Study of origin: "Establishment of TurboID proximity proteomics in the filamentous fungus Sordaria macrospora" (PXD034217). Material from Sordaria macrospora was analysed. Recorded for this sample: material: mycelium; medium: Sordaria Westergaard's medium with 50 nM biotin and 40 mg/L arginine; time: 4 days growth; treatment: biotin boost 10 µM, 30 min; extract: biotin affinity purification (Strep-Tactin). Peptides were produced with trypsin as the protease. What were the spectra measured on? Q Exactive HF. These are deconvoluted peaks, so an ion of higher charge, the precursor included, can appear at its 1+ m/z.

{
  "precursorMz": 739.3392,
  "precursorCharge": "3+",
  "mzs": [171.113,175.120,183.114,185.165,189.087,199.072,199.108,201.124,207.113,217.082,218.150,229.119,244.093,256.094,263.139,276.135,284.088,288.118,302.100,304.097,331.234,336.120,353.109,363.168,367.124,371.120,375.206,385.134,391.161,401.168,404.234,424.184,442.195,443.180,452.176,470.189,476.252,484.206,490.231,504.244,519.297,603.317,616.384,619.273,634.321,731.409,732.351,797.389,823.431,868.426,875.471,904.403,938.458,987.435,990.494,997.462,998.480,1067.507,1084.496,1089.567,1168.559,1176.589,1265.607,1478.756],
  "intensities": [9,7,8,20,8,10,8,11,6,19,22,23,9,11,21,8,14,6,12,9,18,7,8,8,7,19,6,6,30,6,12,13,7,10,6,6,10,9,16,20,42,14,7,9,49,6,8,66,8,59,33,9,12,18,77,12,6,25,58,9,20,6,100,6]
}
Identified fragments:
218.150	y_2
331.234	y_3
519.297	y_5
634.321	y_6
797.389	y_7
868.426	y_8
997.462	y_9
1084.496	y_10
229.119	b_2
504.244	b_5
603.317	b_6
732.351	b_7
904.403	b_9
490.231	y_9-H2O++
201.124	a_2
476.252	a_5
244.093	internal-DAG
276.135	internal-AGF
284.088	internal-EGD-H2O
288.118	internal-SEA
302.100	internal-EGD
304.097	internal-DGM
336.120	internal-YDG
375.206	internal-AGFV
391.161	internal-DAGF
401.168	internal-VEGD
Candidates, best first:
- IDAGFVEGDT(+27.99)VSEAYDGMIAK	80%
Neutral mass: 2214.996 Da